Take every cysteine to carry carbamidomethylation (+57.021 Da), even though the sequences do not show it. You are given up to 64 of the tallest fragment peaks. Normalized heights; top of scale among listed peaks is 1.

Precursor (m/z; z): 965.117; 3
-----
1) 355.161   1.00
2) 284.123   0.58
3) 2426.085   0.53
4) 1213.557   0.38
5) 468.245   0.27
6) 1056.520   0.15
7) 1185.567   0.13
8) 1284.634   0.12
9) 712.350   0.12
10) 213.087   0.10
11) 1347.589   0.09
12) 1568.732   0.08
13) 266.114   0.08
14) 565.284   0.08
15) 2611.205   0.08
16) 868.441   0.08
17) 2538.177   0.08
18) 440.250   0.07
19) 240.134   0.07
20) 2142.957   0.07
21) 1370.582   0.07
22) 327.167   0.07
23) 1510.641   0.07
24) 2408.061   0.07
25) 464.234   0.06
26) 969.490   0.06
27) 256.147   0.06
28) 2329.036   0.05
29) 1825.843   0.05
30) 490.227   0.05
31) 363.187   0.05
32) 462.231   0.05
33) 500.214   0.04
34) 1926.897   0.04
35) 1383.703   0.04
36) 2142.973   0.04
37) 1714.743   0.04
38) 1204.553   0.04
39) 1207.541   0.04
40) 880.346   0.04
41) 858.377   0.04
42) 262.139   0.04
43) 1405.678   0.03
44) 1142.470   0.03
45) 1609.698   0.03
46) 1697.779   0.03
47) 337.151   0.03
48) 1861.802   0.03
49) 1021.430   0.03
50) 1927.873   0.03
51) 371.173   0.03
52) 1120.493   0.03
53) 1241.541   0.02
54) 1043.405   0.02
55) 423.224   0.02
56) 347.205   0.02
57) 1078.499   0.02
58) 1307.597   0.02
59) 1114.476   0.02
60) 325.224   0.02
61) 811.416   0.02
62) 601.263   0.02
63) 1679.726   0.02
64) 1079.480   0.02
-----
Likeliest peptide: DPAAIPWSETGAEYVVESTGVFTTTDK plus a sodium ion in place of a proton (+21.982 Da), site not determined (probable, 90%)
Precursor neutral mass: 2892.329 Da
Assigned peaks: b(2) 213.09 | int PAA 240.13 | y(2) 262.14 | b(3)-H2O 266.11 | b(3) 284.12 | a(4) 327.17 | b(4)-H2O 337.15 | b(4) 355.16 | y(3) 363.19 | int PWS 371.17 | a(5) 440.25 | y(4) 464.23 | b(5) 468.25 | int PWSE 500.21 | y(5) 565.28 | int PWSET 601.26 | y(6) 712.35 | y(7) 811.42 | y(8) 868.44 | y(9) 969.49 | y(10) 1056.52 | y(11) 1185.57 | y(22)-H2O 2+ 1204.55 | y(22) 2+ 1213.56 | y(12) 1284.63 | b(13) 1347.59 | y(13) 1383.70 | b(14) 1510.64 | b(15) 1609.70 | y(15) 1697.78 | y(17) 1825.84 | y(18) 1926.90 | y(20) 2142.97 | b(22) 2329.04 | y(22)-H2O 2408.06 | y(22) 2426.09

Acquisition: The specimen is from Verticillium dahliae JR2. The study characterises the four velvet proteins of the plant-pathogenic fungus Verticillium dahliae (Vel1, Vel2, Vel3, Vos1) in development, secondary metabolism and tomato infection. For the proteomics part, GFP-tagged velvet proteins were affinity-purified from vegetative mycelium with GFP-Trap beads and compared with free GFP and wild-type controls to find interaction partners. Conditions of this sample: strain: JR2; material: mycelium; medium: potato dextrose medium; time: 72 h growth; extract: GFP-Trap affinity pull-down. The sample was digested using trypsin. Data acquired on Q Exactive HF. The software merged each recognised isotope cluster into one peak at charge 1.